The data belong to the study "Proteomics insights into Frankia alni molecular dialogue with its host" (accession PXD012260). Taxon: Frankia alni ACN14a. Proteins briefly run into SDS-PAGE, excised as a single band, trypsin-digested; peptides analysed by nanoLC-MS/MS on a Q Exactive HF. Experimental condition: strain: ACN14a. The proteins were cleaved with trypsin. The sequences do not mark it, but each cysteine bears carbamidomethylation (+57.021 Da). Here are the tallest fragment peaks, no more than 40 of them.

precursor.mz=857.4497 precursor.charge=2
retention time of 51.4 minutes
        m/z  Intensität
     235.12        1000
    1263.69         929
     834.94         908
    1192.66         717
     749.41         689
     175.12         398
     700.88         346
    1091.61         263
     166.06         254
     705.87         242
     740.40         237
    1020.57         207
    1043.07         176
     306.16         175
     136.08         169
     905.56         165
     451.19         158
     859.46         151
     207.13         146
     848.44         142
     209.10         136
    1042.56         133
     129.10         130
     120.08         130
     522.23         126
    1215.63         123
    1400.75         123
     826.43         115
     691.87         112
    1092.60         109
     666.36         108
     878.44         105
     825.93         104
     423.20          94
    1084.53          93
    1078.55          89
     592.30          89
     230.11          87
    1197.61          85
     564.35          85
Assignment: TDPHATADELVLLYR
Estimated probability: 0.90
Precursor mass error: +6.7 ppm
Matched intensity: 65%
Backbone bonds with an ion: 8 of 14
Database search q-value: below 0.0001
Protein's organism: Frankia alni
Neutral mass: 1712.885 Da
Order not shown by the fragments: T1-D2, D8-V11, L12-Y14
Fragment matches: {"235.12": "int PH", "1263.69": "y11", "1192.66": "y10", "749.41": "y13++", "175.12": "y1", "700.88": "y12++", "1091.61": "y9", "740.40": "y13-H2O++", "1020.57": "y8", "306.16": "int PHA", "136.08": "Imm-Y", "451.19": "b4", "207.13": "int PH-CO", "848.44": "prec-H2O++", "209.10": "int HA", "522.23": "b5", "1400.75": "y12", "691.87": "y12-H2O++", "423.20": "a4", "564.35": "y4"}